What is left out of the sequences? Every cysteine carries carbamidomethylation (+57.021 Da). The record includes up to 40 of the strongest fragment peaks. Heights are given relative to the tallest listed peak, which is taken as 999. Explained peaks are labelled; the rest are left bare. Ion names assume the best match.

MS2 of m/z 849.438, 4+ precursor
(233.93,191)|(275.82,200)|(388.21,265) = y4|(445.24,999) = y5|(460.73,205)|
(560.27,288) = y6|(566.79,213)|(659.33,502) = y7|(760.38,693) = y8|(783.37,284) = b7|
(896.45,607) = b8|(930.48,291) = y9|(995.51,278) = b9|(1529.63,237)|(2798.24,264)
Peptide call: VIHDNFGIVEGLM(ox)TTVHAITATQK(ac)TVDGPSGK, 0.90
Chemical formula: C148H240N40O49S
Taxon: Homo sapiens
Observed mass: 3393.723 Da
Order not shown by the fragments: V1-G7, E10-Q23, P29-K32

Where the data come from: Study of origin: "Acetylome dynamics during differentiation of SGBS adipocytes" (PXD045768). The specimen is from Homo sapiens. Sample conditions: strain: SGBS; material: differentiating adipocytes (cells); treatment: adipogenic differentiation; extract: acetyl-lysine immunoaffinity enriched peptides. The digesting enzyme was trypsin. Instrument of acquisition: Q Exactive HF.